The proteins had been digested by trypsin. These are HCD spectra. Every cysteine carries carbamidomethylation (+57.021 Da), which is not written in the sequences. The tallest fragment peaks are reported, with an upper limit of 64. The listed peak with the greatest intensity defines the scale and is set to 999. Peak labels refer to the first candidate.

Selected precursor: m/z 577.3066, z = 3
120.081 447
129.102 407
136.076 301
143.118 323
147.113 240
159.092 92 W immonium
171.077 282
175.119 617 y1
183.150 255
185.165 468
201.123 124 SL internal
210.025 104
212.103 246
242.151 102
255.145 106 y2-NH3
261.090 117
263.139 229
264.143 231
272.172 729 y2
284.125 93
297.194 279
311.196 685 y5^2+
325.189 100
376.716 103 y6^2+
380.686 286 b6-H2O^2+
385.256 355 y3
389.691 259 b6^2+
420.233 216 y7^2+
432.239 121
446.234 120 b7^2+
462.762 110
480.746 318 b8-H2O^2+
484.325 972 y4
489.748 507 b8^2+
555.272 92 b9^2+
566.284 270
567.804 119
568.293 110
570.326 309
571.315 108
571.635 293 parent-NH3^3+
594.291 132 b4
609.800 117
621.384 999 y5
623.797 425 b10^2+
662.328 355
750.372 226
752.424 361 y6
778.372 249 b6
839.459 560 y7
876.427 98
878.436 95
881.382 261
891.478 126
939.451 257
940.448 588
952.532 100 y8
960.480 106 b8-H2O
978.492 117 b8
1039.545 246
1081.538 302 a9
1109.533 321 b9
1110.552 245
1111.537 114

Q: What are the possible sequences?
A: HRNWPSLSMHVLPR (confident, 99%)

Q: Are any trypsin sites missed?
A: 1 missed, following R2.

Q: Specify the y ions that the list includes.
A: y1, y2, y3, y4, y5, y6, y7 and y8.

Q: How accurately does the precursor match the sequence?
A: The computed m/z is 577.3071; the error is therefore -0.9 ppm.